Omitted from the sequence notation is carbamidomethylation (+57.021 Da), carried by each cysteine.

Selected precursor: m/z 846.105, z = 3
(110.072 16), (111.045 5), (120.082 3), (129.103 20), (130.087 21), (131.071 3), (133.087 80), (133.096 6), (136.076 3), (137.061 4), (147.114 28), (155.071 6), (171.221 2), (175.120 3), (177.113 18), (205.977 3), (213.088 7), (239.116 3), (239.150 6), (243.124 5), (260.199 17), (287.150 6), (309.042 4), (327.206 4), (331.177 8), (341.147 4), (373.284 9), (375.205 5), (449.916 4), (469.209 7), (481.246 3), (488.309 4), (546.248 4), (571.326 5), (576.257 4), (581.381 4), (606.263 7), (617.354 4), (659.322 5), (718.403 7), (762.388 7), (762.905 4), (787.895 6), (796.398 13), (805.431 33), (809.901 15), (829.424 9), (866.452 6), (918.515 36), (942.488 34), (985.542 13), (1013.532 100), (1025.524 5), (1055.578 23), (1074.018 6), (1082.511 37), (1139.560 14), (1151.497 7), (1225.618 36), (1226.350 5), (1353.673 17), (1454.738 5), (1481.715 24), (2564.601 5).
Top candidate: AETIREELAPDQQHLSTEDLIK
Est. probability: 0.99
Alternative assignments: nothing close
Modified residues: none
Chemical formula: C108H178N30O40
Theoretical neutral mass: 2535.2817 Da
Share of listed intensity explained: 67%
Cleavages seen: 15 of 21
Protein's organism: Homo sapiens
Residues whose order the peaks leave open: A1-R5, P10-D11
Explained peaks:
imm. H	110.072
y1-H2O	129.103
y1-NH3	130.087
y1	147.114
PD internal	213.088
y2	260.199
PDQ internal	341.147
y3	373.284
PDQQ internal	469.209
y4	488.309
b5	571.326
PDQQH internal	606.263
y5	617.354
y6	718.403
y13 2+	762.388
y7	805.431
b14 2+	809.901
b7	829.424
b15 2+	866.452
y8	918.515
b8	942.488
a9	985.542
b9	1013.532
y9	1055.578
b19-NH3 2+	1074.018
b19 2+	1082.511
b11	1225.618
b12	1353.673
b13	1481.715

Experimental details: Species sampled: Homo sapiens. Fragmentation | HCD.